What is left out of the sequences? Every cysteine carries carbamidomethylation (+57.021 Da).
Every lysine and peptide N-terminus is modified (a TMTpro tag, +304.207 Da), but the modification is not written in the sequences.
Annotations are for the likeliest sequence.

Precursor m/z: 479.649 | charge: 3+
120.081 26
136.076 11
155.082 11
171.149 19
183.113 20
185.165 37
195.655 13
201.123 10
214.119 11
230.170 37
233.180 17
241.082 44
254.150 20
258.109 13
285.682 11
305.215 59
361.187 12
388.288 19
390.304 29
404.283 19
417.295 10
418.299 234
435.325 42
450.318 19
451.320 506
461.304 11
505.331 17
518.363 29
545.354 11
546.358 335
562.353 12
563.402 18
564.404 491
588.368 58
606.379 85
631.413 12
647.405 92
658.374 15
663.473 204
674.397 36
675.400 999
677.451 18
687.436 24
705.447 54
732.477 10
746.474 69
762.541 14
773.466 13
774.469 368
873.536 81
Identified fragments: 258.109 [internal QE] | 305.215 [intact tag] | 390.304 [a1+] | 418.299 [b1+] | 451.320 [y1+] | 518.363 [a2+] | 546.358 [b2+] | 564.404 [y2+] | 647.405 [a3+] | 658.374 [b3-NH3+] | 663.473 [y3+] | 675.400 [b3+] | 746.474 [a4+] | 762.541 [y4+] | 774.469 [b4+] | 873.536 [b5+]
Candidate peptides:
- LQEVVLK [99%]
Monoisotopic mass: 1435.9259 Da | Matched intensity: 82% | Backbone bonds with an ion: 6 of 6 | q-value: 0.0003 | Source protein: Apoptosis-inducing factor 3 (Aifm3, D3ZF03) | Order taken from the database: none

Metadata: organism=Rattus norvegicus. Conditions of this sample: material: hippocampus; time: young adult (8 weeks old at start); tmt mix: ethanol gavage and water gavage rats; fraction: 10. enzyme=trypsin. The instrument was Q Exactive HF.